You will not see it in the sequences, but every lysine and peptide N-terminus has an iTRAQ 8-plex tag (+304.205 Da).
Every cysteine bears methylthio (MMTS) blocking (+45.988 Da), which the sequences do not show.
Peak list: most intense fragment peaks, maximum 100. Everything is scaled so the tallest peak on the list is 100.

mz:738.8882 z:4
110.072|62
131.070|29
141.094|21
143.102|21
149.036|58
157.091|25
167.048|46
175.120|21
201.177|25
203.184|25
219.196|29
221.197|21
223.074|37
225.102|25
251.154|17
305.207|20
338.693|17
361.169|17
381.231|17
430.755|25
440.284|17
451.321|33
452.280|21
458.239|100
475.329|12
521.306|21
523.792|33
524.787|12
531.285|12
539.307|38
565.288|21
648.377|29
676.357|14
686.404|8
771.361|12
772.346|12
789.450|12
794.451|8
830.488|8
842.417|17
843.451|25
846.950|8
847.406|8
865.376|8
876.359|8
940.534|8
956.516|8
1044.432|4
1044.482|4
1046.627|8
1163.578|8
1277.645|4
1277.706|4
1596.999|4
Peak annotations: y1 +R 175.120, y4 +PAD 458.239, y7 +PTD 771.361, y8 +A 842.417, b1 +F 452.280, b2 +S 539.307, b3(2+) +H 338.693, b4 +L 789.450, b5(2+) +A 430.755, b7(2+) +AD 523.792, b2-18 521.306, a3 648.377, imm H 110.072
Call: FSHLAADTIINGGATSHLAPTDPADR
Estimated probability: 0.90
Next best: none in contention
Modifications: only the fixed ones | Monoisotopic mass: 2951.5044 Da | Precursor error: +6.5 ppm | Protein match: Huntingtin-interacting protein 1-related protein (HIP1R, O75146) | Precursor neutral mass: 2951.524 Da

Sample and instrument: Material from Homo sapiens was analysed. Experimental condition: strain: Calu-3; material: cells. Protein cleavage by trypsin. What were the spectra measured on? TripleTOF 5600.